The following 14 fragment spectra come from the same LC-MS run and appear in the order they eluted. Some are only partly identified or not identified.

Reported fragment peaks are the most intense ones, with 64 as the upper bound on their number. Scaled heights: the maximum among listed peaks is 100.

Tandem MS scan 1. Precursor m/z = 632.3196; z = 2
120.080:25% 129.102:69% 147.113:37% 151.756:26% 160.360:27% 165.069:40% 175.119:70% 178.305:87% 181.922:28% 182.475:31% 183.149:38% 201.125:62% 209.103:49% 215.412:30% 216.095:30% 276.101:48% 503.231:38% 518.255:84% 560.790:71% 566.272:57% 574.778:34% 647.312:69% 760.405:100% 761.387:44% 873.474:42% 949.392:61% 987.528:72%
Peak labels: 175.12 is y1 +R, 647.31 is y5, 760.41 is y6 +L, 873.47 is y7 +L, 987.53 is y8 +N, 276.10 is b2 +M[Oxidation]Q, 503.23 is b4 +NL
Matches:
- M[Oxidation]QNLLEQSQR at M+1 [0.90]
PTMs: oxidation on M1; Calculated mass: 1261.6085 Da

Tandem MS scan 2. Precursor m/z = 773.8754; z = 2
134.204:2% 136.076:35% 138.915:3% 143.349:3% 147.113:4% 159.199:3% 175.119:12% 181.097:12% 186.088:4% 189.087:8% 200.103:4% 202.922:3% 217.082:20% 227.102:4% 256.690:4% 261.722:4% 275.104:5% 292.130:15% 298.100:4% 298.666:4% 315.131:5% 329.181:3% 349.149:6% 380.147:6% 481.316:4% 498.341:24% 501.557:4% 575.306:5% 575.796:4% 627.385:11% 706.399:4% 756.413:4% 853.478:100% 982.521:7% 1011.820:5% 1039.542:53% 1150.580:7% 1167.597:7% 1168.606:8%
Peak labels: 175.12 is y1 +R, 498.34 is y4 +PII, 627.39 is y5 +E, 853.48 is y7 +PE, 982.52 is y8 +E, 1039.54 is y9 +G, 1167.60 is y10 +Q, 217.08 is b2 +SE, 380.15 is b3 +Y, 481.32 is y4-NH3, 1150.58 is y10-NH3, 575.80 is y10-NH3++, 189.09 is a2, 186.09 is internal QG, 227.10 is internal EP, 292.13 is internal YQ, 315.13 is internal QGE, 349.15 is internal YQG, 136.08 is imm. Y, 1168.61 is y10 13C
Matches:
- SEYQGEPEEPIIR [0.99]
PTMs: none; Calculated mass: 1545.7311 Da

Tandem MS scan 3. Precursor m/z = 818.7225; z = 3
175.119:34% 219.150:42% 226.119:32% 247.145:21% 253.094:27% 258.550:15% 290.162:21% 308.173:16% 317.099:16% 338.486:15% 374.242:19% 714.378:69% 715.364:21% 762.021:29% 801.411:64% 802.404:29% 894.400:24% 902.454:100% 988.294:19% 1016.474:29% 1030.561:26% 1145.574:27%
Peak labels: 175.12 is y1 +R, 714.38 is y6, 801.41 is y7 +S, 902.45 is y8 +T, 1030.56 is y9 +K, 1145.57 is y10 +D, 308.17 is b3 +GLH, 894.40 is b8, 290.16 is b3-H2O, 253.09 is internal HD
Matches:
- GLHDQVDELGDEDKTSPEVVDR at M+1 [0.90]
PTMs: none; Calculated mass: 2452.1354 Da

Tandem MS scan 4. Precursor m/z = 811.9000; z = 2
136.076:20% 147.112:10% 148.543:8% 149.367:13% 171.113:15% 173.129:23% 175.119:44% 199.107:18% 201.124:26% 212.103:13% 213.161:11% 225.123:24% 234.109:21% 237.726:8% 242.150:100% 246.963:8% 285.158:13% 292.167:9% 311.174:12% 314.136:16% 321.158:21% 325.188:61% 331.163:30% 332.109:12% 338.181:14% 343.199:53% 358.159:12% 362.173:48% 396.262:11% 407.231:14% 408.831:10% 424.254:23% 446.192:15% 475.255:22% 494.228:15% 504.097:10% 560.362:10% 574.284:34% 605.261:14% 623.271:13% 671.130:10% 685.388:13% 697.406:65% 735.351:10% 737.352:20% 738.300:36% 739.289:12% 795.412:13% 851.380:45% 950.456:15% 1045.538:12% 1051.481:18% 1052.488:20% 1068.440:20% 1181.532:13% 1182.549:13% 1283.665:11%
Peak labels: 234.11 is y2 +TN, 331.16 is y3 +P, 446.19 is y4 +D, 574.28 is y5 +K, 737.35 is y6 +Y, 1068.44 is y9 +DES, 1181.53 is y10 +L, 242.15 is b2 +LQ, 343.20 is b3 +T, 314.14 is y3-NH3, 225.12 is b2-NH3, 325.19 is b3-H2O, 424.25 is b4-H2O, 332.11 is internal DES, 358.16 is internal LDE, 494.23 is internal SYKD, 136.08 is imm. Y
Matches:
- LQTVLDESYKDPTN [0.99]
PTMs: none; Calculated mass: 1621.7835 Da

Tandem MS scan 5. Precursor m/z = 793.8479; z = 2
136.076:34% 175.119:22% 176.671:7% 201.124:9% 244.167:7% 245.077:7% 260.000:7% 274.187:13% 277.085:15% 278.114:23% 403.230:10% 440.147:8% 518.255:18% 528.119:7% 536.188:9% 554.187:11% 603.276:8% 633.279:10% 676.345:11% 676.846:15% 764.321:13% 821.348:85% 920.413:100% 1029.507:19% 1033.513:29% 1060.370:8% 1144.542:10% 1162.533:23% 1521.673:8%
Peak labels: 175.12 is y1 +R, 274.19 is y2 +V, 403.23 is y3 +E, 518.26 is y4 +N[Deamidated], 633.28 is y5 +D, 764.32 is y6 +M, 821.35 is y7 +G, 920.41 is y8 +V, 1033.51 is y9 +I, 1162.53 is y10 +E, 278.11 is b3 +GGY, 554.19 is b5 +M[Oxidation]E, 1144.54 is y10-H2O, 536.19 is b5-H2O, 603.28 is b6-CH4SO, 245.08 is internal N[Deamidated]E, 277.09 is internal M[Oxidation]E, 440.15 is internal YM[Oxidation]E, 136.08 is imm. Y
Matches:
- GGYM[Oxidation]EIVGMDN[Deamidated]EVR [0.99]
PTMs: oxidation on M4 and deamidation on N11; Calculated mass: 1585.6752 Da

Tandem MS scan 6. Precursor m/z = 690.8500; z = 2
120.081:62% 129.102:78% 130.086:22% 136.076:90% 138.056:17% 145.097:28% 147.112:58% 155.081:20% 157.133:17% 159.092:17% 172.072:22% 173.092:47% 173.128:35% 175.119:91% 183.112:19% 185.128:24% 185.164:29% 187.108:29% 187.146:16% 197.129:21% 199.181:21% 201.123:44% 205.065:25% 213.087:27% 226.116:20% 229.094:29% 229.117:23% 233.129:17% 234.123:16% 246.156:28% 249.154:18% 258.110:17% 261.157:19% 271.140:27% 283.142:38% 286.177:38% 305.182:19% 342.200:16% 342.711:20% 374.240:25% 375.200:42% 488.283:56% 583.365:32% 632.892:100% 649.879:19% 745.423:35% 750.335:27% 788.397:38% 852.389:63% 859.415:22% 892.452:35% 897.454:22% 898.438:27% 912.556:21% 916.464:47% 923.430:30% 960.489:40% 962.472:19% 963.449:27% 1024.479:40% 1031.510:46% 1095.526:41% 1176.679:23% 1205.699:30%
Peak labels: 147.11 is y1 +K, 261.16 is y3 +GG, 374.24 is y4 +L, 852.39 is y8, 923.43 is y9 +A, 1024.48 is y10 +T, 1095.53 is y11 +A, 173.09 is b2 +TA, 286.18 is b3 +I, 129.10 is y1-H2O, 130.09 is y1-NH3, 187.11 is y2-NH3, 788.40 is y8-CH4SO, 155.08 is b2-H2O, 145.10 is a2
Matches:
- TAIATAAM[Oxidation]EMLGGK [0.55]
- TAIATAAMEM[Oxidation]LGGK [0.40]
These differ only in where the modification sits.

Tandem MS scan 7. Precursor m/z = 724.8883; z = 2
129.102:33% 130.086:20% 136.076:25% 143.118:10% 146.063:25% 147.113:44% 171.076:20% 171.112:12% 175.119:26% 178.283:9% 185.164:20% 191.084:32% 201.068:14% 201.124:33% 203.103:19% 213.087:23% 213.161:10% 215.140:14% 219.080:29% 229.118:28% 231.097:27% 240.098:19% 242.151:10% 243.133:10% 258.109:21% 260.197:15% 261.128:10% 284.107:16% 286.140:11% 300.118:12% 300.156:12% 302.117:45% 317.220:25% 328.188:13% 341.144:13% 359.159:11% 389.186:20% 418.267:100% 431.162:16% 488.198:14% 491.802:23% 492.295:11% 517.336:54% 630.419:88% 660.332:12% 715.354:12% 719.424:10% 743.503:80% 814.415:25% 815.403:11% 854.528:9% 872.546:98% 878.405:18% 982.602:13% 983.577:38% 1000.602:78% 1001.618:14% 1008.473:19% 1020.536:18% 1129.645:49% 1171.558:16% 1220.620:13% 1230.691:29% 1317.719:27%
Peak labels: 147.11 is y1 +K, 260.20 is y2 +I, 317.22 is y3 +G, 418.27 is y4 +T, 517.34 is y5 +V, 630.42 is y6 +L, 743.50 is y7 +I, 872.55 is y8 +E, 1000.60 is y9 +Q, 1129.65 is y10 +E, 1230.69 is y11 +T, 1317.72 is y12 +S, 219.08 is b2 +MS, 129.10 is y1-H2O, 130.09 is y1-NH3, 854.53 is y8-H2O, 982.60 is y9-H2O, 983.58 is y9-NH3, 491.80 is y9-H2O++, 492.30 is y9-NH3++, 201.07 is b2-H2O, 302.12 is b3-H2O, 431.16 is b4-H2O, 1171.56 is b11-H2O, 191.08 is a2, 143.12 is internal GI-CO, 171.11 is internal GI, 185.16 is internal LV-CO, 201.12 is internal VT, 203.10 is internal TE-CO, 213.09 is internal TE-H2O, 213.16 is internal LV, 215.14 is internal EI-CO, 231.10 is internal TE, 240.10 is internal EQ-H2O, 243.13 is internal EI, 258.11 is internal EQ, 341.14 is internal TEQ-H2O, 359.16 is internal TEQ, 488.20 is internal TEQE
Matches:
- MSTEQEILVTGIK [0.99]
PTMs: none; Calculated mass: 1447.7592 Da

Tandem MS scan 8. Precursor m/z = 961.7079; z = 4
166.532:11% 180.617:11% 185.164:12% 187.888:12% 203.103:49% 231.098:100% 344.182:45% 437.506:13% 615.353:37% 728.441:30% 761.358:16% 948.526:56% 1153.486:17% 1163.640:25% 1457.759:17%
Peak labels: 615.35 is y6, 728.44 is y7 +L, 948.53 is y9 +GY, 231.10 is b2 +TE, 344.18 is b3 +L, 1457.76 is y14-CH4SO, 203.10 is a2
Matches:
- TELVDGSYYSQTHNIQDDPASPNM[Oxidation]SQGYLAQVAAR at M+1 [0.25]
- TELVDGSYYSQTHNIQDDPASPNM[Oxidation]SQGYIAQVAAR at M+1 [0.25]
I/L variants: identical fragment masses.

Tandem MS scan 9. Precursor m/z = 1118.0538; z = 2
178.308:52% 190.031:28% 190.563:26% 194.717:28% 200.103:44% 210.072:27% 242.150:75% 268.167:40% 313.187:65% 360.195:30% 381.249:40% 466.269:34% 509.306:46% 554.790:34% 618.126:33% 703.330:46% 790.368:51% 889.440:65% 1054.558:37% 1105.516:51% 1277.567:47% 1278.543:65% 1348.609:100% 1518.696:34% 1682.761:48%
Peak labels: 703.33 is y6, 790.37 is y7 +S, 889.44 is y8 +V, 1105.52 is y10 +TN[Deamidated], 1277.57 is y12 +GD, 1348.61 is y13 +A, 1518.70 is y15 +GI, 242.15 is b3 +AGI, 313.19 is b4 +A, 200.10 is internal AQ
Matches:
- AGIAQLYGIAGDTN[Deamidated]VSGDQQQK [0.90]
PTMs: deamidation on N14; Calculated mass: 2234.0815 Da

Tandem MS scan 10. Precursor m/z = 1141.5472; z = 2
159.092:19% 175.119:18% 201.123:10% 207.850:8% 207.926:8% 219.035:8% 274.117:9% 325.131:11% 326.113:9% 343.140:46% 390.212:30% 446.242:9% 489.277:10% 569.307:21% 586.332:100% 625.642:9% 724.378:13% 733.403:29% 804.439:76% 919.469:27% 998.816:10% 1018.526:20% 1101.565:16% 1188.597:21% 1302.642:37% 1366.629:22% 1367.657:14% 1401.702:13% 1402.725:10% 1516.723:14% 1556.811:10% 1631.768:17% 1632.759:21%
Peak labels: 175.12 is y1 +R, 390.21 is y3 +SQ, 489.28 is y4 +V, 586.33 is y5 +P, 733.40 is y6 +F, 804.44 is y7 +A, 919.47 is y8 +D, 1018.53 is y9 +V, 274.12 is b2 +WS, 343.14 is b3-H2O, 569.31 is b5-H2O, 201.12 is internal SI, 159.09 is imm. W
Matches:
- WSSILDDVN[Deamidated]TMVDAFPVSQR at M+1 [0.80]
- WSSILDDVNTMVDAFPVSQR at M+2 [0.05]
The extra dalton could be deamidation or an isotope peak.

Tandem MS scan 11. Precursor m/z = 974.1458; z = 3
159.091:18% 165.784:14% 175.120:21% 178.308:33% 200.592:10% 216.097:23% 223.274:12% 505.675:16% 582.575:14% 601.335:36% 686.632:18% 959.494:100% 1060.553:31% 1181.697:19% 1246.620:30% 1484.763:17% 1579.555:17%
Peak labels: 175.12 is y1 +R, 601.34 is y5, 959.49 is y8 +PFN, 1060.55 is y9 +T, 1246.62 is y10 +W, 216.10 is b3 +SGA, 159.09 is imm. W
Matches:
- SGAISTNELQQALSN[Deamidated]GTWTPFNPETVR at M+1 [0.45]
- SGAISTN[Deamidated]ELQQALSNGTWTPFNPETVR at M+1 [0.10]

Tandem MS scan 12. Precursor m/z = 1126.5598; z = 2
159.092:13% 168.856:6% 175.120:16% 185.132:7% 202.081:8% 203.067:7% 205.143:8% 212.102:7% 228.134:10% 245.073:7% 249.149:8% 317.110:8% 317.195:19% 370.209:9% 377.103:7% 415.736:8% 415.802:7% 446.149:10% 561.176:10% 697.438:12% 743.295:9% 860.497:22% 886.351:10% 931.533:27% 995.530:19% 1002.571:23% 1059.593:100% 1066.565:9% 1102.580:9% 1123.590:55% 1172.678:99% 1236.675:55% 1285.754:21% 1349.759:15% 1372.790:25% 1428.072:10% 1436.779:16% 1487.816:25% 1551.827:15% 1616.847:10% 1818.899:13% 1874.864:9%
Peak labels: 175.12 is y1 +R, 317.20 is y3 +AA, 995.53 is y9, 1066.57 is y10 +A, 1123.59 is y11 +G, 1236.68 is y12 +L, 1349.76 is y13 +I, 1436.78 is y14 +S, 1551.83 is y15 +D, 370.21 is b4, 697.44 is y7-CH4SO, 860.50 is y8-CH4SO, 931.53 is y9-CH4SO, 1002.57 is y10-CH4SO, 1059.59 is y11-CH4SO, 1172.68 is y12-CH4SO, 1285.75 is y13-CH4SO, 1372.79 is y14-CH4SO, 1487.82 is y15-CH4SO, 886.35 is b9-NH3, 317.11 is internal NSD, 446.15 is internal NSDE
Matches:
- AAINSDEDSILGAAYAM[Oxidation]LIAAR [0.90]
PTMs: oxidation on M17; Calculated mass: 2251.1154 Da

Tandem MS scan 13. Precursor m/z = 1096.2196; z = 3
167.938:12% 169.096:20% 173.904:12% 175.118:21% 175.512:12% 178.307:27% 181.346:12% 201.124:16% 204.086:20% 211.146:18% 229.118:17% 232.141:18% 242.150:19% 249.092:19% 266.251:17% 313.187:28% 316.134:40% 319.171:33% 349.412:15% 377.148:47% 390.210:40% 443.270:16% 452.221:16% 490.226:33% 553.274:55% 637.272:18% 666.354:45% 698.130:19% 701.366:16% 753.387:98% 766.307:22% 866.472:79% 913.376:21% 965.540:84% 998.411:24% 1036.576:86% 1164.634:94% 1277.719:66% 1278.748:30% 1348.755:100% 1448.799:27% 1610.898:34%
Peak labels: 175.12 is y1 +R, 232.14 is y2 +G, 319.17 is y3 +S, 390.21 is y4 +A, 553.27 is y5 +Y, 666.35 is y6 +L, 753.39 is y7 +S, 866.47 is y8 +L, 965.54 is y9 +V, 1036.58 is y10 +A, 1164.63 is y11 +Q, 1277.72 is y12 +I, 1348.76 is y13 +A, 1610.90 is y15 +YV, 249.09 is b2 +M[Oxidation]T, 377.15 is b3 +Q, 169.10 is internal PA, 201.12 is internal LS, 242.15 is internal QI, 313.19 is internal AIQ
Matches:
- M[Oxidation]TQIMFETFTMPAMYVAIQAVLSLYASGR [0.90]
PTMs: oxidation on M1; Calculated mass: 3285.5946 Da

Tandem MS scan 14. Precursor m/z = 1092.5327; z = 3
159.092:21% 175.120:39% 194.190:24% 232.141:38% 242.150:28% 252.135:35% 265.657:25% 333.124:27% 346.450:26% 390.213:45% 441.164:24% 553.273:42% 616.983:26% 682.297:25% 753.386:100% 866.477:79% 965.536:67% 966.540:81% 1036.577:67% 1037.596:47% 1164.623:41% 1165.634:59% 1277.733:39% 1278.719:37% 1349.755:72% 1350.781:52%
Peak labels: 175.12 is y1 +R, 232.14 is y2 +G, 390.21 is y4 +AS, 553.27 is y5 +Y, 753.39 is y7 +SL, 866.48 is y8 +L, 965.54 is y9 +V, 1036.58 is y10 +A, 1165.63 is y11 +Q[Deamidated], 1278.72 is y12 +I, 1349.76 is y13 +A, 242.15 is internal QI, 966.54 is y9 13C
Matches:
- M[Oxidation]TQIMFETFSMPAMYVAIQ[Deamidated]AVLSLYASGR at M+2 [0.80]

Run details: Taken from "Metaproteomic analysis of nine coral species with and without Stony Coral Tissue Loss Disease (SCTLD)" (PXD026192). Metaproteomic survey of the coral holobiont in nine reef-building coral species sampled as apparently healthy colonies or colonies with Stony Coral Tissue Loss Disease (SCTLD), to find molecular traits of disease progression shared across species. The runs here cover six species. Coral skeleton with tissue was lysed in 5% SDS by brushing and tip sonication, then reduced (DTT), alkylated (CAA) and trypsin-digested on micro S-traps; label-free bottom-up LC-MS/MS on an Orbitrap Fusion Lumos. Recorded for this sample: organism: Pseudodiploria strigosa; material: coral nubbin (tissue with skeleton). Digestion: trypsin. The mass spectrometer used for acquisition was Orbitrap Fusion Lumos.